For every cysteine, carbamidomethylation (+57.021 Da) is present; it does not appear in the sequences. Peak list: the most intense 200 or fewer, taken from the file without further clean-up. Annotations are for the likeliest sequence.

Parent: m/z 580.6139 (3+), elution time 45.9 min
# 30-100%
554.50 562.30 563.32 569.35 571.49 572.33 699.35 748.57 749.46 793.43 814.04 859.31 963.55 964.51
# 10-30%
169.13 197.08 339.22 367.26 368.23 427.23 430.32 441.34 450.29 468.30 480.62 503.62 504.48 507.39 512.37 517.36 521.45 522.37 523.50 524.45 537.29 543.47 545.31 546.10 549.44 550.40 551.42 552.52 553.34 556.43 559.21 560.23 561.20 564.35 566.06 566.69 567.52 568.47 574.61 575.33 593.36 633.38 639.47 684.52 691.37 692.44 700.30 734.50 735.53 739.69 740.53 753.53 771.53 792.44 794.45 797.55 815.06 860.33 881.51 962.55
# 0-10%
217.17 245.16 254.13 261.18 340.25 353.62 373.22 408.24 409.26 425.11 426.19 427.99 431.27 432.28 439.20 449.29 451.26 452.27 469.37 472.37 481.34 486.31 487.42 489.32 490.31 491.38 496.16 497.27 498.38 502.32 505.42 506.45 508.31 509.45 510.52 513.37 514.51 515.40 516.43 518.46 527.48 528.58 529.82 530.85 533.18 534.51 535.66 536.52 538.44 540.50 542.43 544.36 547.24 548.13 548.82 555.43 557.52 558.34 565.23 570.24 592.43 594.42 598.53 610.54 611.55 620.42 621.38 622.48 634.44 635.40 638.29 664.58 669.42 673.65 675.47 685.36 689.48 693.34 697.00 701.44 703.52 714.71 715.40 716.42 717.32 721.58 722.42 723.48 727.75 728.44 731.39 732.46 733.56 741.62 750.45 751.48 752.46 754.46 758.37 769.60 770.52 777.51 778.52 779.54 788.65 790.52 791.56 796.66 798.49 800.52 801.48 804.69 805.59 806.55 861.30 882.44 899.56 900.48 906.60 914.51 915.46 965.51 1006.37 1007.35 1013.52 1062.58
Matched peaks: 748.57 [y11++], 814.04 [y12++], 699.35 [y5], 859.31 [y6], 554.50 [y8++], 568.47 [y4], 430.32 [y6++], 860.33 [y6 isotope], 700.30 [y5 isotope], 734.50 [b6], 521.45 [b8++], 684.52 [y10++], 797.55 [b12++], 633.38 [b5], 881.51 [b7], 441.34 [b7++], 439.20 [y3], 217.17 [a2], 1006.37 [y7], 245.16 [b2], 882.44 [b7 isotope], 373.22 [b3], 1007.35 [y7 isotope]
Ranked matches:
  LMKFLTFCMEYEK, 99%
Modified residues: only the fixed ones; Molecular formula: C80H122N16O21S3; Monoisotopic mass: 1738.8133 Da; Error: +3.8 ppm; Matched intensity: 20%; Bond coverage: 10 of 12; Neutral mass: 1738.820 Da; Residues whose order the peaks leave open: F4-L5, Y11-E12

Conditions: Experimental condition: run type: standard; material: synthetic tryptic peptide pool. Which instrument and fragmentation? Orbitrap Fusion ETD and CID. Fragments were measured at unit resolution, so match them within 0.5 m/z. Sample: chemically synthesised peptides.